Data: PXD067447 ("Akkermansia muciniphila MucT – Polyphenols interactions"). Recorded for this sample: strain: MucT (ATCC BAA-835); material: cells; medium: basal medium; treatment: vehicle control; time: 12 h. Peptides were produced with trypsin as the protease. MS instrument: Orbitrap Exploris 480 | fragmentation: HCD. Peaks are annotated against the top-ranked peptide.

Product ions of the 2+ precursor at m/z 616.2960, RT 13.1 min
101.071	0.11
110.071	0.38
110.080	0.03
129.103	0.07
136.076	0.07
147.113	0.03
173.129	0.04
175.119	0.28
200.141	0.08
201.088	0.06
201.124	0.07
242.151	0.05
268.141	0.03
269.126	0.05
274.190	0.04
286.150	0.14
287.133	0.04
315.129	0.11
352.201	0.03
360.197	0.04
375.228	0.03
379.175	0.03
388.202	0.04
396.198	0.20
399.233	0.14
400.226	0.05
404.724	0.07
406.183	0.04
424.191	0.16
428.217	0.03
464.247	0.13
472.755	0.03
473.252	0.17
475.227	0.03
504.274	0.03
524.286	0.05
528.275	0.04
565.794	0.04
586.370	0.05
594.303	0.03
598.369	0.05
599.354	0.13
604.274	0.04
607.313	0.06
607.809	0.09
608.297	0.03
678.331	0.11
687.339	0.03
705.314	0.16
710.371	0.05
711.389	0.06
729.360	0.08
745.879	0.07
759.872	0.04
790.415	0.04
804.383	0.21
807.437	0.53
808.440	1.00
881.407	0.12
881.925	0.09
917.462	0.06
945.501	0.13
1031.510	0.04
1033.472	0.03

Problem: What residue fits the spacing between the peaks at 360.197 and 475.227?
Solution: With a residue mass of 115.027, aspartate (D) matches the gap of 115.030.

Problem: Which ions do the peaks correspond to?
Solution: 175.119 = y1 | 360.197 = y3 | 475.227 = y4 | 604.274 = y5 | 705.314 = y6 | 804.383 = y7 | 917.462 = y8 | 1031.510 = y9 | 201.088 = b2 | 315.129 = b3 | 428.217 = b4 | 286.150 = y2-NH3 | 287.133 = a3 | 101.071 = imm Q

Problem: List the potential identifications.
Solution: {"AENIVTEDGQR": "90%"}